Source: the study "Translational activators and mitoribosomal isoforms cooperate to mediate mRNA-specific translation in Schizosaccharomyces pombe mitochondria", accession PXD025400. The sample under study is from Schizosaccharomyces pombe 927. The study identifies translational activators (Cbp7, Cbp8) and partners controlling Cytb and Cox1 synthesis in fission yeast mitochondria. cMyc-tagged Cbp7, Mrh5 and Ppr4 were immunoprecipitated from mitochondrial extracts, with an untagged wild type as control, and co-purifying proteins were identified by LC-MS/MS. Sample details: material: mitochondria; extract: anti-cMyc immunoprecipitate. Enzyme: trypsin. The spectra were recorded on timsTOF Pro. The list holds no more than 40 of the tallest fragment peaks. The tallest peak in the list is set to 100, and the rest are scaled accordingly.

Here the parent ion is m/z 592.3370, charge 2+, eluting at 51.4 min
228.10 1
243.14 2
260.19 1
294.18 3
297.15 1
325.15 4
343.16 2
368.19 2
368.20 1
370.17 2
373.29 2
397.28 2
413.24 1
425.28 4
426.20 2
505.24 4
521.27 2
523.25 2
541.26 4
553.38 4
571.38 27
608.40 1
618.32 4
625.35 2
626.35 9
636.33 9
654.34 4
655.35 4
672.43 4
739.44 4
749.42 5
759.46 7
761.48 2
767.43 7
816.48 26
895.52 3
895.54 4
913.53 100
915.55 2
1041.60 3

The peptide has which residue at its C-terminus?
Lysine (K).

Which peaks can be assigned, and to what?
y2 +LK	260.19
y5 +PTL	571.38
y6 +T	672.43
y7 +S	759.46
y8 +G	816.48
y9 +P	913.53
y11 +GA	1041.60
b5	368.19
y5-18	553.38
y9-18	895.52
internal PGST	343.16
internal TPTL	413.24
internal PTLL	425.28
internal PGSTPT	541.26

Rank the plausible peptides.
AAGAPGSTPTLLK (confidence 99%)

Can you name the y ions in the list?
y2, y5, y6, y7, y8, y9 and y11.

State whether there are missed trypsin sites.
Missed cleavages: none.

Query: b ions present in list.
b5.